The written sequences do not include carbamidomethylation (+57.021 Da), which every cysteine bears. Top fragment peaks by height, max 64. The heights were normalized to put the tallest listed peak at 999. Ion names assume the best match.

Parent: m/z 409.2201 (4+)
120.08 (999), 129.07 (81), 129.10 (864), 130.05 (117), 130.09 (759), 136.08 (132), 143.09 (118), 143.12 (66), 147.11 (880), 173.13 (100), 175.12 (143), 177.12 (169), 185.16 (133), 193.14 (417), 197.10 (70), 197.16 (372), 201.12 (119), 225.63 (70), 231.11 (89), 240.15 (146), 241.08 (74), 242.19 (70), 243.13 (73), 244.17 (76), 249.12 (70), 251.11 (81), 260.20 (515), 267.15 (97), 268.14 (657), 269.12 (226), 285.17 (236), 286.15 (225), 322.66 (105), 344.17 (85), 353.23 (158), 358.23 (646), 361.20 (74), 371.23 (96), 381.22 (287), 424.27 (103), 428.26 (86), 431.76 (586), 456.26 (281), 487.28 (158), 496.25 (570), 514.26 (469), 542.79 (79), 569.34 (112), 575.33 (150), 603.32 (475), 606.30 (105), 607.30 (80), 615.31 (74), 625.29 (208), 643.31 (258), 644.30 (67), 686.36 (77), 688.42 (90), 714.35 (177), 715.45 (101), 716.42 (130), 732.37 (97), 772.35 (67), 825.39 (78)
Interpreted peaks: y(1) +K (147.11); y(2) +L (260.20); y(6) (715.45); y(6)++ (358.23); y(7)++ +F (431.76); b(2) +ER (286.15); b(4) +ID (514.26); b(5) +E (643.31); b(6) +E (772.35); y(1)-H2O (129.10); y(1)-NH3 (130.09); y(2)-H2O (242.19); y(8)-H2O++ (487.28); b(2)-H2O (268.14); b(2)-NH3 (269.12); b(3)-H2O (381.22); b(4)-H2O (496.25); b(4)-NH3++ (249.12); b(5)-H2O (625.29); a(5) (615.31); int IE (243.13); int FGR (361.20); int GRIE (456.26); F immonium (120.08)
Candidate peptides:
1. ERIDEEFGRIELK | 99%
Modifications: none
Elemental formula: C71H116N20O24
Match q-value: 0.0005
Protein: Mitochondrial import inner membrane translocase subunit tim-16 (F45G2.8, O62250)
Protein positions: 112-124
Observed mass: 1632.851 Da
Residues whose order the peaks leave open: E1-R2, I3-D4, G8-E11

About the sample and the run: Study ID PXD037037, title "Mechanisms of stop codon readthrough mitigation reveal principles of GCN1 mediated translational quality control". Organisms in this study: Caenorhabditis elegans and Homo sapiens. The proteins were cleaved with trypsin. The peptide ions were fragmented by HCD; the mass spectrometer was Q Exactive HF.